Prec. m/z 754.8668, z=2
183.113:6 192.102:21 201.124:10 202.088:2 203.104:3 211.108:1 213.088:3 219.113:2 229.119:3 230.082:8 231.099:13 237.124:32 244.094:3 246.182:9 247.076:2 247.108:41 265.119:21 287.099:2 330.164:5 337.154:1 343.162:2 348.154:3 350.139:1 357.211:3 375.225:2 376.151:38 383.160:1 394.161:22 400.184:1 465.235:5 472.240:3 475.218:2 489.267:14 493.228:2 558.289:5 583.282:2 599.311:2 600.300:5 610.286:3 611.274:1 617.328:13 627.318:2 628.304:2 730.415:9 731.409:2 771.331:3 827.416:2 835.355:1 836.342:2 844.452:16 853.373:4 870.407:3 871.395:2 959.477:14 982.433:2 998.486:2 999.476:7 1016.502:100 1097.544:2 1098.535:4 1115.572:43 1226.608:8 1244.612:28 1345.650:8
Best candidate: YTEVGDNLQNEVK 0.99
Modifications: none; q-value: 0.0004; From protein: Secretory-abundant heat soluble protein 64681 (SAHS 64681, P0CU41); Organism: Hypsibius exemplaris; Measured neutral mass: 1507.719 Da; Order not fixed by the main ion series: V12-K13
Fragment matches:
183.113 6 ?
192.102 21 ?
201.124 10 internal EV-CO
202.088 2 ?
203.104 3 internal TE-CO
211.108 1 internal EV-H2O
213.088 3 internal TE-H2O
219.113 2 ?
229.119 3 internal EV
230.082 8 ?
231.099 13 internal TE
237.124 32 a2
244.094 3 internal NE
246.182 9 y2
247.076 2 ?
247.108 41 b2-H2O
265.119 21 b2
287.099 2 internal GDN
330.164 5 internal TEV
337.154 1 ?
343.162 2 internal DNL
348.154 3 ?
350.139 1 ?
357.211 3 y3-H2O
375.225 2 y3
376.151 38 b3-H2O
383.160 1 ?
394.161 22 b3
400.184 1 internal GDNL
465.235 5 a4
472.240 3 y4-NH3
475.218 2 b4-H2O
489.267 14 y4
493.228 2 b4
558.289 5 y10++
583.282 2 ?
599.311 2 y5-H2O
600.300 5 y5-NH3
610.286 3 ?
611.274 1 ?
617.328 13 y5
627.318 2 ?
628.304 2 ?
730.415 9 y6
731.409 2 ?
771.331 3 ?
827.416 2 y7-NH3
835.355 1 ?
836.342 2 ?
844.452 16 y7
853.373 4 ?
870.407 3 ?
871.395 2 ?
959.477 14 y8
982.433 2 ?
998.486 2 y9-H2O
999.476 7 y9-NH3
1016.502 100 y9
1097.544 2 ?
1098.535 4 y10-NH3
1115.572 43 y10
1226.608 8 y11-H2O
1244.612 28 y11
1345.650 8 y12

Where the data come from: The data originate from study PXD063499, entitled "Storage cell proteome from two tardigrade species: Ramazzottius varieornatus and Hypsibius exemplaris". The study covers Ramazzottius varieornatus and Hypsibius exemplaris. Sample conditions: material: storage cells; treatment: starved 48 h. Proteolysis was carried out with trypsin. Setup: Orbitrap Exploris 480, HCD.